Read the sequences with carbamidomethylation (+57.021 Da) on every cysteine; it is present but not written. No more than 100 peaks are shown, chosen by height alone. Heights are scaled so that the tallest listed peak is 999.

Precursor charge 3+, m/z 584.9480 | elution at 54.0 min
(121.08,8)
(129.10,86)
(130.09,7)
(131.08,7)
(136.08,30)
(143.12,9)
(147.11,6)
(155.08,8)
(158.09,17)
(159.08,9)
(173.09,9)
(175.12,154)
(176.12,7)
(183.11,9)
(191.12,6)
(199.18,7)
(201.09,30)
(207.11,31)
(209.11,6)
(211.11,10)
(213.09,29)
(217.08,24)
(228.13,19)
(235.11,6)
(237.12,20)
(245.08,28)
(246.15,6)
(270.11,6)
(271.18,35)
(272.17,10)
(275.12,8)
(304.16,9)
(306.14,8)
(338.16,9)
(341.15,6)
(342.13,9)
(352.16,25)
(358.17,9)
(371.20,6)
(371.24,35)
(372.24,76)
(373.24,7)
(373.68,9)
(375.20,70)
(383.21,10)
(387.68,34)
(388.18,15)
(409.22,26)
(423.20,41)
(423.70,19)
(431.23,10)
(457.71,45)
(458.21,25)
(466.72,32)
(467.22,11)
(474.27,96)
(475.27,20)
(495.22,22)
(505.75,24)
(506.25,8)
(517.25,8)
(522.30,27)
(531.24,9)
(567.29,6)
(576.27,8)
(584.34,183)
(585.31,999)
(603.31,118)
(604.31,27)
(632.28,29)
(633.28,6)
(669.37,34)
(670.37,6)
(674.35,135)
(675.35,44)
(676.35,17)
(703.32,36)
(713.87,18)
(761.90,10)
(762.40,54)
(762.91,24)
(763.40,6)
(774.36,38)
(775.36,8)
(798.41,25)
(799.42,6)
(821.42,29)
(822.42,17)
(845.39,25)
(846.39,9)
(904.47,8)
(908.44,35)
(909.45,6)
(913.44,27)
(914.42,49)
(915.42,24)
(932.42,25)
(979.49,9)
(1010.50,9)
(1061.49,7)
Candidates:
* DEIHHAAASFAEVAER	99%
Mods: none | Molecular formula: C75H113N23O26 | Calculated mass: 1751.8227 Da | Error: -0.3 ppm | Share of listed intensity explained: 42% | Cleavages seen: 13 of 15 | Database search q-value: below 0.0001
Fragment ions:
mz,ion
175.12,y1
674.35,y6
603.31,y5
474.27,y4
375.20,y3
914.42,b9-18
457.71,b9-18(2+)
675.35,y6+i
423.20,b8(2+)
774.36,b7
703.32,b6
908.44,y8
387.68,b7(2+)
466.72,b9(2+)
207.11,internal-SF-28
201.09,internal-AE
821.42,y7
632.28,b5
245.08,b2
604.31,y5+i
352.16,b6(2+)
932.42,b9
845.39,b8
458.21,b9-18(2+)+i
915.42,b9-18+i
217.08,a2
495.22,b4
423.70,b8(2+)+i
158.09,y1-17
676.35,y6+2i
822.42,y7+i
388.18,b7(2+)+i
467.22,b9(2+)+i
304.16,y2
531.24,b10-18(2+)
173.09,internal-AE-28
846.39,b8+i
358.17,y3-17
979.49,y9
275.12,internal-HH
517.25,y10-17(2+)
306.14,internal-ASF
775.36,b7+i
1061.49,b10-18
176.12,y1+i
235.11,internal-SF
209.11,internal-HA
633.28,b5+i
909.45,y8+i
Probably mixed in: TGPDEFIYAR, charge 2, m/z 584.79; its peaks: b2 159.08, y3 409.22, y4 522.30, y5 669.37, y6 798.41, y7 913.44, y8 1010.50

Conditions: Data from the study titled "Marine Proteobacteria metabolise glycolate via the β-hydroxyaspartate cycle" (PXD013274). The sample under study is from Paracoccus denitrificans PD1222. Mid-exponential cells in minimal medium with succinate or glycolate; SDS lysis with heat and sonication, TCEP reduction, iodoacetamide alkylation, SP3 cleanup, trypsin digestion, C18 desalting; LC-MS/MS on Q Exactive. Protease used: trypsin. Data were collected on Q Exactive.